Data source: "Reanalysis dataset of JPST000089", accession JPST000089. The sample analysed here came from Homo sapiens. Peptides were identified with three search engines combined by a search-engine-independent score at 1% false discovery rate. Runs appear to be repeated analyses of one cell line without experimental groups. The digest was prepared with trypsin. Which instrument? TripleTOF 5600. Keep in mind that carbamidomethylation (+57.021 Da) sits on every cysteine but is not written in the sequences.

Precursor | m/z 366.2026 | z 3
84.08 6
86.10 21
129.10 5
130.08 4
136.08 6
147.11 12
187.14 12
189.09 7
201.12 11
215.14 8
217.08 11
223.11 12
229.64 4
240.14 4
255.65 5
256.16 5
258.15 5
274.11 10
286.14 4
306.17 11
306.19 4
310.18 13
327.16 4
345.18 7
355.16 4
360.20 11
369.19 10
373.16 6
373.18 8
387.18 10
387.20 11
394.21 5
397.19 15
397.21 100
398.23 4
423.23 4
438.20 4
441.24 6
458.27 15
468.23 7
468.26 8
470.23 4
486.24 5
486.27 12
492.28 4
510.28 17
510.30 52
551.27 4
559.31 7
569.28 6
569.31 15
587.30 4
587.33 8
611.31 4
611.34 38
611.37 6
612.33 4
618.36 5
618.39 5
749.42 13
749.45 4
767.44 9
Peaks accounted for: 84.08 = Imm-K-NH3, 86.10 = Imm-L/I, 129.10 = y1-H2O+, 130.08 = y1-NH3+, 136.08 = Imm-Y, 147.11 = y1+, 187.14 = internal TI-CO, 189.09 = internal SE-CO, 201.12 = b2+, 215.14 = internal TI, 217.08 = internal SE, 240.14 = internal GVT-H2O, 255.65 = y4++, 258.15 = internal GVT, 274.11 = internal SEG, 286.14 = internal EGV, 306.17 = y5++, 310.18 = y2+, 360.20 = precursor-H2O+++, 369.19 = b4-H2O+, 387.18 = b4+, 397.21 = y3+, 458.27 = a5+, 468.26 = b5-H2O+, 486.27 = b5+, 492.28 = y4-H2O+, 510.30 = y4+, 559.31 = a6+, 569.31 = b6-H2O+, 587.30 = b6+, 611.34 = y5+, 749.42 = y7-H2O+, 767.44 = y7+
Likeliest peptide: LSEGVTISYK - 0.99
Mass error: +4.4 ppm | Matched intensity: 72% | Bond coverage: 8 of 9 | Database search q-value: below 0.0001 | Protein: Integrin beta-1 (ITGB1, P05556) | Position in protein: 389-398 | Organism: Homo sapiens | Precursor neutral mass: 1095.586 Da | Residues whose order the peaks leave open: L1-S2